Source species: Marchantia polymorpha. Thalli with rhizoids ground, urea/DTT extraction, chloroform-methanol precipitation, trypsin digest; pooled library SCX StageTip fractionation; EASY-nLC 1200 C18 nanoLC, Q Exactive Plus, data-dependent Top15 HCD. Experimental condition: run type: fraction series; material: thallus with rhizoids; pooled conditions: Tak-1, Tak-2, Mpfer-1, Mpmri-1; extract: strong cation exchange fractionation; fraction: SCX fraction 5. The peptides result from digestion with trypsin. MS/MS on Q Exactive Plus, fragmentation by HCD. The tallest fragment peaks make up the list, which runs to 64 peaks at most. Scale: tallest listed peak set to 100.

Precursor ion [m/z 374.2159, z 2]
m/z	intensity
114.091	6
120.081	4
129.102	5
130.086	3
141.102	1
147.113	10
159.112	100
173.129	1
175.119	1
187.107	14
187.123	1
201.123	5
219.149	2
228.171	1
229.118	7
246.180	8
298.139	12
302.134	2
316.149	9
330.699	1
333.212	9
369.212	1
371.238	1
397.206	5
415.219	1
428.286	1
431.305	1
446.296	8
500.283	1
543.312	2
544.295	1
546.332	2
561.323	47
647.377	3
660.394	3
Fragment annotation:
147.113,y1+ +K
246.180,y2+ +V
333.212,y3+ +S
446.296,y4+ +L
561.323,y5+ +D
660.394,y6+ +V
330.699,y6++
187.107,b2+ +SV
302.134,b3+ +D
415.219,b4+ +L
129.102,y1-H2O+
130.086,y1-NH3+
228.171,y2-H2O+
428.286,y4-H2O+
543.312,y5-H2O+
544.295,y5-NH3+
397.206,b4-H2O+
159.112,a2+
173.129,int(LS-CO)
201.123,int(LS)
229.118,int(DL)
298.139,int(DLS-H2O)
316.149,int(DLS)
Best candidate: SVDLSVK (firm)
PTMs: none
Precursor mass error: -0.2 ppm
Matched intensity: 92%
Backbone bonds with an ion: 6 of 6
Stretches of unproven order: none